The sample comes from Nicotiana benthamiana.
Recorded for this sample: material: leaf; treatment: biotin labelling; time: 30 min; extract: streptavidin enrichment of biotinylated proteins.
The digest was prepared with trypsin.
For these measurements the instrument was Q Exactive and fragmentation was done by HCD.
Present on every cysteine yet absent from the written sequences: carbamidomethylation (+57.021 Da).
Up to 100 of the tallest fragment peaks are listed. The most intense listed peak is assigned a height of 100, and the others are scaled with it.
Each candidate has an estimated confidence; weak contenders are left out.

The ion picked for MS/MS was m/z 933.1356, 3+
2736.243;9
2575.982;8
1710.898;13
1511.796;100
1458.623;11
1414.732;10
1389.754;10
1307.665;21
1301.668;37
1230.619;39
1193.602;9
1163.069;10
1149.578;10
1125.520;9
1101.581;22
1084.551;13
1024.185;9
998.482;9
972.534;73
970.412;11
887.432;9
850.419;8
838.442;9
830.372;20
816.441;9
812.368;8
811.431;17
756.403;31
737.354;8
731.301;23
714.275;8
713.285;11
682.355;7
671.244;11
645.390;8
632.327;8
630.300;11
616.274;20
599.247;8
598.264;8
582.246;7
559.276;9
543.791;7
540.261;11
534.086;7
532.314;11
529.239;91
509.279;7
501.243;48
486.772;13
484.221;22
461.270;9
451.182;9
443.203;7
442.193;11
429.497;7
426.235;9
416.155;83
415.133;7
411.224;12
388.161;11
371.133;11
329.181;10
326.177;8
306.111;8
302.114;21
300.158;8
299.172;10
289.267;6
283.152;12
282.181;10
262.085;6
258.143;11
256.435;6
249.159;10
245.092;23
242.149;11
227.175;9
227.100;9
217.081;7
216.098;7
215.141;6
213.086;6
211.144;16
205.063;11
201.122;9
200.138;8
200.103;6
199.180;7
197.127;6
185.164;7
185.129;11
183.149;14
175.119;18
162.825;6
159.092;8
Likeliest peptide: FN(-nh3)GNISDVSAVAQPLAEEPTEIASNIK (prob. 0.65) or FNGN(-nh3)ISDVSAVAQPLAEEPTEIASNIK (prob. 0.05)
Ions assigned, taking the likeliest candidate: 183.149 (int PL-CO), 185.129 (int LA), 200.103 (int AQ), 201.122 (int IS), 211.144 (int PL), 242.149 (int AVA), 245.092 (b2), 258.143 (y5-NH3 2+), 282.181 (int PLA), 299.172 (int VAQ), 302.114 (b3), 329.181 (int SAVA), 388.161 (a4), 411.224 (int PLAE), 416.155 (b4), 461.270 (y4), 486.772 (y9 2+), 501.243 (a5), 529.239 (b5), 532.314 (y5), 598.264 (b6-H2O), 599.247 (b6-NH3), 616.274 (b6), 645.390 (y6), 713.285 (b7-H2O), 714.275 (b7-NH3), 731.301 (b7), 756.403 (y14 2+), 811.431 (y15-H2O 2+), 812.368 (b8-H2O), 830.372 (b8), 970.412 (b10-H2O), 972.534 (y9), 1084.551 (y10-NH3), 1101.581 (y10), 1230.619 (y11), 1301.668 (y12), 1414.732 (y13), 1511.796 (y14), 1710.898 (y16)